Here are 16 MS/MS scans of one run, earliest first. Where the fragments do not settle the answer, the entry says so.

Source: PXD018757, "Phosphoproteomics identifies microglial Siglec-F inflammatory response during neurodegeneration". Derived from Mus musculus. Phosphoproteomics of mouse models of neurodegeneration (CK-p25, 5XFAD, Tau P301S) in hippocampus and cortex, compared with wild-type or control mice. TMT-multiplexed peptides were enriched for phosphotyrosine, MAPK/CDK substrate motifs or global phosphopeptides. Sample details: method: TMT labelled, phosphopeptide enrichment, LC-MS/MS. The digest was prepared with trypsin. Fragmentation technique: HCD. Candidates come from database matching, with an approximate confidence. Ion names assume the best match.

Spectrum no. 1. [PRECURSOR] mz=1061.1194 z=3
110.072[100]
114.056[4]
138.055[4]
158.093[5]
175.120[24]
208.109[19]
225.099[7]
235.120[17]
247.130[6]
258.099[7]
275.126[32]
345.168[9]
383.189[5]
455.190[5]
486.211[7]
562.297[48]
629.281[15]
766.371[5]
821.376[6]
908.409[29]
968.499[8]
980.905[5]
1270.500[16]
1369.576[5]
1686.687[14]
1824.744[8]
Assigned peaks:
175.120 → y1
562.297 → y5
821.376 → y8
908.409 → y9
1270.500 → y12
1369.576 → y13
1686.687 → y16
980.905 → y18(2+)
114.056 → b1
486.211 → b8(2+)
158.093 → y1-NH3
225.099 → int. HS
235.120 → int. PH
247.130 → int. HH-CO
275.126 → int. HH
455.190 → int. HSTE
110.072 → imm. H
Interpretation: (+42.01)-ASS(+79.97)PHQQLLHHHSTEVSC(+57.02)DSSGDSNSVR (fair) / (+42.01)-AS(+79.97)SPHQQLLHHHSTEVSC(+57.02)DSSGDSNSVR (speculative)
Positional isomers that this scan does not fully resolve.
Protein: Adenylate cyclase type 9 (Adcy9, P51830)
Protein positions: 2-29
Protein's organism: Mus musculus

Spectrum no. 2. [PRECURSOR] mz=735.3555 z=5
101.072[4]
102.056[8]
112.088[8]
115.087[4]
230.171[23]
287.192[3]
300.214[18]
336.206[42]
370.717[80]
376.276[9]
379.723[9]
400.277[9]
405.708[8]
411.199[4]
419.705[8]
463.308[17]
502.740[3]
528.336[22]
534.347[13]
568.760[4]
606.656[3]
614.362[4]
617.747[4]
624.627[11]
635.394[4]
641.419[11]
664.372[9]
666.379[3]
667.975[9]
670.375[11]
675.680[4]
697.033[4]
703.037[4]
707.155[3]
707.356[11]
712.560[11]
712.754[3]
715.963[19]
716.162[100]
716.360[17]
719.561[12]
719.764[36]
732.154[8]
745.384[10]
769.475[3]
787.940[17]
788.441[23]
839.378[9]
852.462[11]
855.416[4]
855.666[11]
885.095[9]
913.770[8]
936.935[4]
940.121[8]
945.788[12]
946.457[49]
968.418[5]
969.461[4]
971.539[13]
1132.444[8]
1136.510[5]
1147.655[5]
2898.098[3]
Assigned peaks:
376.276 → y1
463.308 → y2
534.347 → y3
635.394 → y4
1147.655 → y9
787.940 → y13(2+)
852.462 → y14(2+)
855.416 → y21(3+)
945.788 → y24(3+)
287.192 → b1
400.277 → b2
336.206 → b4(2+)
419.705 → b5(2+)
370.717 → b5-H3PO4(2+)
502.740 → b7-H2O(2+)
1136.510 → b19-H3PO4(2+)
101.072 → imm. Q
102.056 → imm. E
112.088 → imm. R-NH3
230.171 → tag ion
788.441 → y13(2+) M+1
Interpretation: (+229.16)-GLRDS(+79.97)PSSSEDREEDEPSSRPVTSQTASK(+229.16) (good)
Protein: Torsin-1A-interacting protein 1 (Tor1aip1, Q921T2)
Protein positions: 147-175
Protein's organism: Mus musculus

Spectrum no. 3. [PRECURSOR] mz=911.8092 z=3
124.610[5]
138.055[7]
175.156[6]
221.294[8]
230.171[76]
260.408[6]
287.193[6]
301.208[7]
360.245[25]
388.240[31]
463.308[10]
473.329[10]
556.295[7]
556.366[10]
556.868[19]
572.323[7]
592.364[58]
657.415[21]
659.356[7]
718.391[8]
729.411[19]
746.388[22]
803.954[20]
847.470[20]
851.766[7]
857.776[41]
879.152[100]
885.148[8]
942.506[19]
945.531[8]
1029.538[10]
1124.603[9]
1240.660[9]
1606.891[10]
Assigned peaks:
463.308 → y2
729.411 → y4
592.364 → y6(2+)
287.193 → b1
388.240 → b2
572.323 → b4
659.356 → b5
746.388 → b6
942.506 → b8
1029.538 → b9
1606.891 → y10-H3PO4
803.954 → y10-H3PO4(2+)
847.470 → y11-H3PO4(2+)
945.531 → y13-H3PO4(2+)
1124.603 → y17-H3PO4(2+)
360.245 → a2
718.391 → a6
879.152 → prec-H3PO4(3+)
230.171 → tag ion
Interpretation: (+229.16)-GTPSSSPVSPQES(+79.97)PK(+229.16)HESK(+229.16) (firm)
Protein: Sorbin and SH3 domain-containing protein 1 (Sorbs1, Q62417)
Protein positions: 50-68
Protein's organism: Mus musculus

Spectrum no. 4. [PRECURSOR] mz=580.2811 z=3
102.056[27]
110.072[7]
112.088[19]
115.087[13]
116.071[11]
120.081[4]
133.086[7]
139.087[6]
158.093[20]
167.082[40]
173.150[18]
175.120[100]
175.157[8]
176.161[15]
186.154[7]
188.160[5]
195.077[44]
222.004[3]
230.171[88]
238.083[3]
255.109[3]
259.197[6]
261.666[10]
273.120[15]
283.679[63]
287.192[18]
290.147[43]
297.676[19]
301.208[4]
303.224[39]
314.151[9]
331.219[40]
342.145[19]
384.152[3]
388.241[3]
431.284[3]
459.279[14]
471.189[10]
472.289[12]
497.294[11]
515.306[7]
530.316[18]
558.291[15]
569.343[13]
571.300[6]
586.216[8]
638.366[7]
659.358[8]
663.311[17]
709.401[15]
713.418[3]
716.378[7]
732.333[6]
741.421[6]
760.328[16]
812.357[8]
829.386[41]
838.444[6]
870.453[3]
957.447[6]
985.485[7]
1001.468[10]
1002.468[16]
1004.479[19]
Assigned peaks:
175.120 → y1
472.289 → y4
569.343 → y5
301.208 → b1
388.241 → b2
459.279 → b3
530.316 → b4
659.358 → b5
716.378 → b6
158.093 → y1-NH3
638.366 → y6-H3PO4
709.401 → y7-H3PO4
838.444 → y8-H3PO4
985.485 → b9-H2O
431.284 → a3
102.056 → imm. E
112.088 → imm. R-NH3
230.171 → tag ion
Interpretation: (+229.16)-ASAAEGSEAS(+79.97)PPSLR (good)
Protein: Kelch repeat and BTB domain-containing protein 11 (Kbtbd11, Q8BNW9)
Protein positions: 61-75
Protein's organism: Mus musculus

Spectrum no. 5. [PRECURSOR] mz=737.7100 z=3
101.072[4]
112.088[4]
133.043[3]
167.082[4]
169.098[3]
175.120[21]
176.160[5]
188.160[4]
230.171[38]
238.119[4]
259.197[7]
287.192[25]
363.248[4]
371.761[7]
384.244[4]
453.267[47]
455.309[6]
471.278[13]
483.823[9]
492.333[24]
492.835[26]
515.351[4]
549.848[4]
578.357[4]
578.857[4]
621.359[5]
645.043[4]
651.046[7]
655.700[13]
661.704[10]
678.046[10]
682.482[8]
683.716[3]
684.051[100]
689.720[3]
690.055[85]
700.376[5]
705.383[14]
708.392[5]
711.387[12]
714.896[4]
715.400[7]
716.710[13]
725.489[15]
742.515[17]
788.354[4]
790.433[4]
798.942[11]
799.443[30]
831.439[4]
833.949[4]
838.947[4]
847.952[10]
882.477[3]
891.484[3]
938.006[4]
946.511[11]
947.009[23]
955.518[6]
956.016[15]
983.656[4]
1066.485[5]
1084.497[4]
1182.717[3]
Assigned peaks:
175.120 → y1
742.515 → y4
371.761 → y4(2+)
983.656 → y6
492.333 → y6(2+)
549.848 → y7(2+)
287.192 → b1
384.244 → b2
515.351 → y2-NH3
725.489 → y4-NH3
363.248 → y4-NH3(2+)
483.823 → y6-NH3(2+)
453.267 → b3-H3PO4
621.359 → b5-H3PO4
708.392 → b6-H3PO4
788.354 → b6-H2O
259.197 → a1
101.072 → imm. Q
112.088 → imm. R-NH3
133.043 → imm. C(cam)
230.171 → tag ion
492.835 → y6(2+) M+1
Interpretation: (+229.16)-GPS(+79.97)PASC(+57.02)M(+15.99)DQLPIK(+229.16)R (fair) / (+229.16)-GPSPAS(+79.97)C(+57.02)M(+15.99)DQLPIK(+229.16)R (speculative)
Positional isomers that this scan does not fully resolve.
Protein: Synaptotagmin-11 (Syt11, Q9R0N3)
Protein positions: 111-125
Protein's organism: Mus musculus

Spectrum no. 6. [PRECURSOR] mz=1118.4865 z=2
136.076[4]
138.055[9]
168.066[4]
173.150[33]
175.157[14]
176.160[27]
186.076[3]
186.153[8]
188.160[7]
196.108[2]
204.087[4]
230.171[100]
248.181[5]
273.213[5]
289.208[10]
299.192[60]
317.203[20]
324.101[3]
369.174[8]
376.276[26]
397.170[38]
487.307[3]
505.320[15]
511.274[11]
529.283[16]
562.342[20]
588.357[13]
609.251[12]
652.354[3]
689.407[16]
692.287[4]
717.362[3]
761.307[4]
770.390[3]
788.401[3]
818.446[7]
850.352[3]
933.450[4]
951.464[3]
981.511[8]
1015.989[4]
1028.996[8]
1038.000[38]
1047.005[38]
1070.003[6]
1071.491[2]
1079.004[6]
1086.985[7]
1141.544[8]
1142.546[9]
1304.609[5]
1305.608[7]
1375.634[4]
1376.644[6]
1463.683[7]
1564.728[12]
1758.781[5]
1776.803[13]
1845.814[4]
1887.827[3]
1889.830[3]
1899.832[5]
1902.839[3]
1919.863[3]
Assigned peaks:
376.276 → y1
505.320 → y2
652.354 → y3
397.170 → b1
609.251 → b3
487.307 → y2-H2O
588.357 → y3-CH4SO
689.407 → y4-CH4SO
818.446 → y5-CH4SO
981.511 → y6-CH4SO
1141.544 → y7-CH4SO
1304.609 → y8-CH4SO
511.274 → b3-H3PO4
692.287 → b4-H2O
770.390 → b6-H3PO4
850.352 → b6-H2O
933.450 → b7-H3PO4
369.174 → a1
136.076 → imm. Y
230.171 → tag ion
1142.546 → y7-CH4SO M+1
1305.608 → y8-CH4SO M+1
Interpretation: (+229.16)-S(+79.97)PDTSAYC(+57.02)YETM(+15.99)EK(+229.16) (tentative) / (+229.16)-SPDTSAYC(+57.02)YET(+79.97)M(+15.99)EK(+229.16) (tentative) / (+229.16)-SPDTSAYC(+57.02)Y(+79.97)ETM(+15.99)EK(+229.16) (speculative)
Positional isomers that this scan does not fully resolve.
Protein: Microtubule-associated protein 1B (Map1b, P14873)
Protein positions: 2030-2043
Protein's organism: Mus musculus

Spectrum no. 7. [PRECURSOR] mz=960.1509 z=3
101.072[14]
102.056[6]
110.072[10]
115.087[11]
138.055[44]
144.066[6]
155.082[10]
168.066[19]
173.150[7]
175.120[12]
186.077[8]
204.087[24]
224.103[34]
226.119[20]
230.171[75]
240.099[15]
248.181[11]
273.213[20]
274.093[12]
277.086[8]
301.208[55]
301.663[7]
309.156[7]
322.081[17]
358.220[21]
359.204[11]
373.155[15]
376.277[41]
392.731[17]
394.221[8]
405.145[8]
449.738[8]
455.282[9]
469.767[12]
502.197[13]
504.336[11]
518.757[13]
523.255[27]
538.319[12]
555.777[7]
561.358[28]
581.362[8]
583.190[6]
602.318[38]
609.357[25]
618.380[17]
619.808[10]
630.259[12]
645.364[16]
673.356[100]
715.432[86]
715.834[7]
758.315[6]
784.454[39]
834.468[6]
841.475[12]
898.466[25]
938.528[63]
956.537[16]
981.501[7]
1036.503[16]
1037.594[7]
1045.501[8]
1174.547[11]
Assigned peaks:
376.277 → y1
504.336 → y2
561.358 → y3
618.380 → y4
715.432 → y5
358.220 → y5(2+)
1036.503 → y8
518.757 → y8(2+)
301.208 → b1
455.282 → b3
602.318 → b4
673.356 → b5
898.466 → b7
1045.501 → b8
1174.547 → b9
784.454 → y6-H3PO4
392.731 → y6-H3PO4(2+)
841.475 → y7-H3PO4
938.528 → y8-H3PO4
469.767 → y8-H3PO4(2+)
1037.594 → y9-H3PO4
538.319 → b4-CH4SO
609.357 → b5-CH4SO
834.468 → b7-CH4SO
981.501 → b8-CH4SO
273.213 → a1
645.364 → a5
155.082 → int. PG
226.119 → int. PQ
277.086 → int. M(+15.99)E
322.081 → int. PGS(+79.97)
373.155 → int. PQM(+15.99)
405.145 → int. QM(+15.99)E
502.197 → int. PQM(+15.99)E
630.259 → int. PQM(+15.99)EQ
758.315 → int. PQM(+15.99)EQQ
101.072 → imm. Q
102.056 → imm. E
230.171 → tag ion
Interpretation: (+229.16)-APGM(+15.99)APQM(+15.99)EQQSLLVPGS(+79.97)PGGQK(+229.16) (firm)
Protein: Centrosomal protein of 170 kDa protein B (Cep170b, Q80U49)
Protein positions: 636-658
Protein's organism: Mus musculus

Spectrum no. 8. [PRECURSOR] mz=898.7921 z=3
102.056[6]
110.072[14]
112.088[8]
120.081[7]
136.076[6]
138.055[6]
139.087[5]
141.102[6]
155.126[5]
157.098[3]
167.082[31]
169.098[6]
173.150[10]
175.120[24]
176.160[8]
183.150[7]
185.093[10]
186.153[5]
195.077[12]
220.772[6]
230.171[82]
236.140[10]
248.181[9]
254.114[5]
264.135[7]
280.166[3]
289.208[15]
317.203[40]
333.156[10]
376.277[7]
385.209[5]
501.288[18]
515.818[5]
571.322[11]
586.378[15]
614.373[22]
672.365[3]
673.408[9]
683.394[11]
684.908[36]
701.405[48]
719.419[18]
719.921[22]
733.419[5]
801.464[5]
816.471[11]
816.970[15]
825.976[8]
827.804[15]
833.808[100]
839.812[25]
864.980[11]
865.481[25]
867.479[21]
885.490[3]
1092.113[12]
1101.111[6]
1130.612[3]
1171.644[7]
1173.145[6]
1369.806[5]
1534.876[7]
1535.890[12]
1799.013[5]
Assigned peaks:
175.120 → y1
571.322 → y5
672.365 → y6
684.908 → y10(2+)
317.203 → b1
501.288 → b3
614.373 → b4
701.405 → b5
719.419 → y11-H3PO4(2+)
1534.876 → y12-H3PO4
816.471 → y13-H3PO4(2+)
683.394 → b5-H2O
867.479 → b7-H3PO4
289.208 → a1
586.378 → a4
673.408 → a5
385.209 → int. PSLS
102.056 → imm. E
112.088 → imm. R-NH3
230.171 → tag ion
719.921 → y11-H3PO4(2+) M+1
816.970 → y13-H3PO4(2+) M+1
1535.890 → y12-H3PO4 M+1
Interpretation: (+229.16)-SPSLSPS(+79.97)PPS(+79.97)PIEK(+229.16)TPLGER (firm)
Protein: Microtubule-associated protein 1B (Map1b, P14873)
Protein positions: 1251-1270
Protein's organism: Mus musculus

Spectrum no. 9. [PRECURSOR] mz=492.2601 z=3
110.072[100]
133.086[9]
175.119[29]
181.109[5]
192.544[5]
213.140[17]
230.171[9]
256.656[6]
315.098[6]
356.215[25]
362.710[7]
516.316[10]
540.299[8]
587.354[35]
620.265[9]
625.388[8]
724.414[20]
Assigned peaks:
175.119 → y1
516.316 → y4
587.354 → y5
724.414 → y6
362.710 → y6(2+)
356.215 → b2-H3PO4
540.299 → b4-H3PO4
620.265 → b4-H2O
110.072 → imm. H
230.171 → tag ion
Interpretation: (+229.16)-GS(+79.97)PSLHAVLER (firm)
Protein: Diacylglycerol lipase-alpha (Dagla, Q6WQJ1)
Protein positions: 807-817
Protein's organism: Mus musculus

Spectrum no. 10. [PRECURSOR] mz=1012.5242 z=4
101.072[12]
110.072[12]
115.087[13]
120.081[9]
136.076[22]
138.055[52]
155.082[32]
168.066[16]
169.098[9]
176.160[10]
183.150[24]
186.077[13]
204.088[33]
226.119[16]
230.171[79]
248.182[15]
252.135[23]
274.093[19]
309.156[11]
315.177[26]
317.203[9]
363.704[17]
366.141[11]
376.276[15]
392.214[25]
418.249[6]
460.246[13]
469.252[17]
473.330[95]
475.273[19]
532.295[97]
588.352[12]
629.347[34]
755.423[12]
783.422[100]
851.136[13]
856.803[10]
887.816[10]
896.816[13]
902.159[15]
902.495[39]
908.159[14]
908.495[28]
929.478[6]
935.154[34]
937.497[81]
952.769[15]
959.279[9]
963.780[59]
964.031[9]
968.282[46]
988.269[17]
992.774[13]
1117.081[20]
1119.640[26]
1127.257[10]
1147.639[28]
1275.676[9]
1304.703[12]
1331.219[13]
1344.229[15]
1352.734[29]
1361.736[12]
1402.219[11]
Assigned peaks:
376.276 → y1
473.330 → y2
317.203 → b1
418.249 → b2
475.273 → b3
532.295 → b4
629.347 → b5
783.422 → b7
937.497 → b9
1147.639 → b11
755.423 → a7
1119.640 → a11
252.135 → int. GPP
309.156 → int. GGPP
101.072 → imm. Q
230.171 → tag ion
Interpretation: (+229.16)-STGGPPGPGPLPGPQGLSSSSGS(+79.97)RELLGAELRTS(+79.97)PK(+229.16) (speculative) / (+229.16)-STGGPPGPGPLPGPQGLS(+79.97)SSSGSRELLGAELRTS(+79.97)PK(+229.16) (speculative) / (+229.16)-STGGPPGPGPLPGPQGLSSSSGSRELLGAELRT(+79.97)S(+79.97)PK(+229.16) (speculative) / (+229.16)-STGGPPGPGPLPGPQGLSSSS(+79.97)GSRELLGAELRTS(+79.97)PK(+229.16) (speculative)
Positional isomers that this scan does not fully resolve.

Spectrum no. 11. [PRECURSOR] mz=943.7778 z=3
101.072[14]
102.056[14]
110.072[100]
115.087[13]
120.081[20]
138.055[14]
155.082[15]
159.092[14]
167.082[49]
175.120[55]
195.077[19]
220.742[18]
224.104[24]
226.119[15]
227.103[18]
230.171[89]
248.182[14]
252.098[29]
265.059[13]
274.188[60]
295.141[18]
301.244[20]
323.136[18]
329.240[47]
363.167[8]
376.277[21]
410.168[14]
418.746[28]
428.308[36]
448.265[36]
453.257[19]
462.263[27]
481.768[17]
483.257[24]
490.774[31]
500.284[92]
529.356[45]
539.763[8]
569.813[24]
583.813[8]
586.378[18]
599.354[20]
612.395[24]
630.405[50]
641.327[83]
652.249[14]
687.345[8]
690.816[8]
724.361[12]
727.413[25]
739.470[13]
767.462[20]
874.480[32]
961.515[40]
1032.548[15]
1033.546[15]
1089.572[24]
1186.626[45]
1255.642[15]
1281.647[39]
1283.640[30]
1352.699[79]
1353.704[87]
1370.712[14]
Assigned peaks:
175.120 → y1
274.188 → y2
500.284 → y4
599.354 → y5
727.413 → y6
874.480 → y7
961.515 → y8
1032.548 → y9
1089.572 → y10
1186.626 → y11
329.240 → b1
428.308 → b2
529.356 → b3
630.405 → b4
767.462 → b5
539.763 → b8(2+)
483.257 → y4-NH3
1255.642 → y12-H3PO4
1352.699 → y13-H3PO4
612.395 → b4-H2O
418.746 → b6-H3PO4(2+)
462.263 → b7-H3PO4(2+)
490.774 → b8-H3PO4(2+)
583.813 → b9-H3PO4(2+)
1281.647 → b10-H3PO4
641.327 → b10-H3PO4(2+)
301.244 → a1
739.470 → a5
155.082 → int. PG
226.119 → int. PGA
227.103 → int. PE
265.059 → int. PS(+79.97)
363.167 → int. SFQ
101.072 → imm. Q
102.056 → imm. E
110.072 → imm. H
120.081 → imm. F
159.092 → imm. W
230.171 → tag ion
1033.546 → y9 M+1
1353.704 → y13-H3PO4 M+1
Interpretation: (+229.16)-VVTTHS(+79.97)SGWDPS(+79.97)PGASFQVPEVR (good)
Protein: MAP6 domain-containing protein 1 (Map6d1, Q14BB9)
Protein positions: 149-171
Protein's organism: Mus musculus

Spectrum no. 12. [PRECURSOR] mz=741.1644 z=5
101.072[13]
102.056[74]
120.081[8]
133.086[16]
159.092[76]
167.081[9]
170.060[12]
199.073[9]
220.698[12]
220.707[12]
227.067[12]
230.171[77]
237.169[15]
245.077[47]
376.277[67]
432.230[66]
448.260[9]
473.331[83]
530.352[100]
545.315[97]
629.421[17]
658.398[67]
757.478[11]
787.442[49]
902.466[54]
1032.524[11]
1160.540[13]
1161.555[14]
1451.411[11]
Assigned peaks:
376.277 → y1
473.331 → y2
237.169 → y2(2+)
530.352 → y3
629.421 → y4
757.478 → y5
432.230 → b2
545.315 → b3
658.398 → b4
787.442 → b5
902.466 → b6
227.067 → int. ED-H2O
245.077 → int. ED
101.072 → imm. Q
102.056 → imm. E
159.092 → imm. W
230.171 → tag ion
Interpretation: (+229.16)-SDLIEDEELEDTGK(+229.16)GS(+79.97)EDEWEQVGPK(+229.16) (tentative) / (+229.16)-SDLIEDEELEDT(+79.97)GK(+229.16)GSEDEWEQVGPK(+229.16) (speculative)
Positional isomers that this scan does not fully resolve.
Protein: Ubiquitin carboxyl-terminal hydrolase 10 (Usp10, P52479)
Protein positions: 555-580
Protein's organism: Mus musculus

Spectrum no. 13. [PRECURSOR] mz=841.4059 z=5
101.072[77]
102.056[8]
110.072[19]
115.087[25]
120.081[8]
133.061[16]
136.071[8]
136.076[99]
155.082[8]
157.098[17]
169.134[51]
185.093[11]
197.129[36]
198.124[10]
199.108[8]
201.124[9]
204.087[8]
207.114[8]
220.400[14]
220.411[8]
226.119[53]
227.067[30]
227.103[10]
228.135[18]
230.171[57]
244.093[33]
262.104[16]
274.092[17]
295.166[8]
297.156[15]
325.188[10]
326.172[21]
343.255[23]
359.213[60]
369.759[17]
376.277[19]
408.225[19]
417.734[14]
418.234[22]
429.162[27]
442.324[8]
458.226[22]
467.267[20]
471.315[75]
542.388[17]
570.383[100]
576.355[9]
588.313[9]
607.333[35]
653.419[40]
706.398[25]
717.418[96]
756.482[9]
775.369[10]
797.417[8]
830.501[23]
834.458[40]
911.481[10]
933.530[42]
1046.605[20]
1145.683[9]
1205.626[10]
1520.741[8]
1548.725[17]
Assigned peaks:
295.166 → y2
343.255 → b1
471.315 → b2
570.383 → b3
717.418 → b4
830.501 → b5
653.419 → b4-CH4SO
1548.725 → b26-NH3(2+)
542.388 → a3
297.156 → int. PQA
101.072 → imm. Q
102.056 → imm. E
136.076 → imm. Y
230.171 → tag ion
Interpretation: (+229.16)-LQVM(+15.99)IQPS(+79.97)EDIVRPENGPEQPQAGSSAS(+79.97)K(+229.16)EAYI (speculative) / (+229.16)-LQVM(+15.99)IQPS(+79.97)EDIVRPENGPEQPQAGS(+79.97)SASK(+229.16)EAYI (speculative) / (+229.16)-LQVM(+15.99)IQPS(+79.97)EDIVRPENGPEQPQAGSS(+79.97)ASK(+229.16)EAYI (speculative) / (+229.16)-LQVM(+15.99)IQPSEDIVRPENGPEQPQAGS(+79.97)SAS(+79.97)K(+229.16)EAYI (speculative)
Positional isomers that this scan does not fully resolve.

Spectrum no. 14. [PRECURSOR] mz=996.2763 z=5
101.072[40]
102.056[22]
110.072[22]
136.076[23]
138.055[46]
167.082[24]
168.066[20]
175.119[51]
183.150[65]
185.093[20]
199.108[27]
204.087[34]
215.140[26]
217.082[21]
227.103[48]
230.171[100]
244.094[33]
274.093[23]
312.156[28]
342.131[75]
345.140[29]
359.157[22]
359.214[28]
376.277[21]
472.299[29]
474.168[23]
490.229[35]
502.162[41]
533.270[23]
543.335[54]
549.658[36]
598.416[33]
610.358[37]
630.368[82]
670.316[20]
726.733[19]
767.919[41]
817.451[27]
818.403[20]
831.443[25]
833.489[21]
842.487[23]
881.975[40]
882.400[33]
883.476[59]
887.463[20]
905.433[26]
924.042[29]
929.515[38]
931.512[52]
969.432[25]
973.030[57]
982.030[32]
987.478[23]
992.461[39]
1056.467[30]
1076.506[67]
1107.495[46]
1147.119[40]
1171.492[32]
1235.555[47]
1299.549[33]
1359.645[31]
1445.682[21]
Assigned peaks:
175.119 → y1
533.270 → y4
882.400 → y7
969.432 → y8
1056.467 → y9
1171.492 → y10
1299.549 → y11
359.214 → b1
472.299 → b2
543.335 → b3
630.368 → b4
767.919 → b10(2+)
817.451 → b11(2+)
881.975 → b12(2+)
931.512 → b13(2+)
982.030 → b14(2+)
818.403 → y7-CH4SO
905.433 → y8-CH4SO
992.461 → y9-CH4SO
1107.495 → y10-CH4SO
1235.555 → y11-CH4SO
1445.682 → y13-CH4SO
883.476 → b7-H3PO4
973.030 → b14-H2O(2+)
342.131 → int. PED
345.140 → int. TDQ
359.157 → int. QTE
502.162 → int. PEDC(+57.02)
101.072 → imm. Q
102.056 → imm. E
230.171 → tag ion
Interpretation: (+229.16)-EIASPSS(+79.97)PVK(+229.16)VEVTITDQALESM(+15.99)PEDC(+57.02)PIQDSSTTM(+15.99)QTER (tentative) / (+229.16)-EIASPS(+79.97)SPVK(+229.16)VEVTITDQALESM(+15.99)PEDC(+57.02)PIQDSSTTM(+15.99)QTER (speculative)
Positional isomers that this scan does not fully resolve.
Protein: Ankyrin-2 (Ank2, Q8C8R3)
Protein positions: 2821-2860
Protein's organism: Mus musculus

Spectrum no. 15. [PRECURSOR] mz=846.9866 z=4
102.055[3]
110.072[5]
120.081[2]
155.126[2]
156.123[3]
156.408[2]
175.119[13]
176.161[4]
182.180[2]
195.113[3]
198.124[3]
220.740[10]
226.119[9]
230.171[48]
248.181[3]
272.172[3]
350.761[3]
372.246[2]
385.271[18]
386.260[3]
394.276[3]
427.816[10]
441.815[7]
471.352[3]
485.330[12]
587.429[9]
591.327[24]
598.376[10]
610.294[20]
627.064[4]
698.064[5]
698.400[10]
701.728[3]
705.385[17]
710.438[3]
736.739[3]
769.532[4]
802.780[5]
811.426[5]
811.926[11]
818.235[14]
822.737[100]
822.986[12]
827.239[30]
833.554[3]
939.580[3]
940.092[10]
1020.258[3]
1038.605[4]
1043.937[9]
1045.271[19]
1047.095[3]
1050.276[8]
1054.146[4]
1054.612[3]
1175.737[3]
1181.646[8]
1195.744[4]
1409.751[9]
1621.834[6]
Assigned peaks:
175.119 → y1
610.294 → y5
1181.646 → y8
591.327 → y8(2+)
1409.751 → y10
705.385 → y10(2+)
1621.834 → y12
811.426 → y12(2+)
698.064 → y14(3+)
587.429 → b1
350.761 → b2(2+)
769.532 → b3-H3PO4
385.271 → b3-H3PO4(2+)
441.815 → b4-H3PO4(2+)
1195.744 → b7-H3PO4
598.376 → b7-H3PO4(2+)
833.554 → b9-H3PO4(2+)
939.580 → b11-H3PO4(2+)
120.081 → imm. F
230.171 → tag ion
698.400 → y14(3+) M+1
Interpretation: (+229.16)-K(+229.16)LS(+79.97)LPTDLK(+229.16)PDLDVK(+229.16)DNSFSR (good)
Protein: Syntaxin-binding protein 5 (Stxbp5, Q8K400)
Protein positions: 758-778
Protein's organism: Mus musculus

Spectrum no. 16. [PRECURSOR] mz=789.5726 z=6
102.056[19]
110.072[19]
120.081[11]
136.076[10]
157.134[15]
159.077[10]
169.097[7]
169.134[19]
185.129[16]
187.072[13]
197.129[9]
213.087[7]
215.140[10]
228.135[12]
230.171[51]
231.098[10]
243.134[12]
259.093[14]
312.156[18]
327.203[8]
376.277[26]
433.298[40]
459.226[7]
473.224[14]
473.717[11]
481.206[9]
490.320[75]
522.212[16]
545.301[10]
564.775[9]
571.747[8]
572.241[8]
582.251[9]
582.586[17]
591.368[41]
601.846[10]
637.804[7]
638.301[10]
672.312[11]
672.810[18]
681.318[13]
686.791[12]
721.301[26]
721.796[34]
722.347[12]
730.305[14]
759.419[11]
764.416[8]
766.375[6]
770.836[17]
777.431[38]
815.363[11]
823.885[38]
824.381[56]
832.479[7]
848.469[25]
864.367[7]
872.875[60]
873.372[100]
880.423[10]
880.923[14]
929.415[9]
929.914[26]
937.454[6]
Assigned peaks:
376.277 → y1
433.298 → y2
490.320 → y3
591.368 → y4
777.431 → y6
848.469 → y7
522.212 → b6(2+)
571.747 → b7(2+)
686.791 → b9(2+)
730.305 → b10(2+)
815.363 → b12(2+)
872.875 → b13(2+)
582.251 → b13(3+)
929.415 → b14(2+)
681.318 → b16(3+)
759.419 → y6-H2O
473.224 → b6-H3PO4(2+)
637.804 → b9-H3PO4(2+)
721.301 → b10-H2O(2+)
721.796 → b10-NH3(2+)
770.836 → b11-H2O(2+)
766.375 → b12-H3PO4(2+)
823.885 → b13-H3PO4(2+)
864.367 → b13-NH3(2+)
880.423 → b14-H3PO4(2+)
157.134 → int. LA-CO
159.077 → int. TG
169.134 → int. PV-CO
185.129 → int. LA
187.072 → int. AD
197.129 → int. PV
213.087 → int. TE-H2O
215.140 → int. LE-CO
228.135 → int. LN
231.098 → int. TE
243.134 → int. LE
259.093 → int. EE
312.156 → int. PVD
327.203 → int. VLN
764.416 → int. DYK(+229.16)Q
832.479 → int. PVDYK(+229.16)
102.056 → imm. E
110.072 → imm. H
136.076 → imm. Y
230.171 → tag ion
582.586 → b13(3+) M+1
638.301 → b9-H3PO4(2+) M+1
824.381 → b13-H3PO4(2+) M+1
873.372 → b13(2+) M+1
880.923 → b14-H3PO4(2+) M+1
Interpretation: (+229.16)-EHS(+79.97)NEHVTESVADLLALEEPVDYK(+229.16)QSVLNVAGETGGK(+229.16) (good)
Protein: Sodium-dependent neutral amino acid transporter SLC6A17 (Slc6a17, Q8BJI1)
Protein positions: 11-47
Protein's organism: Mus musculus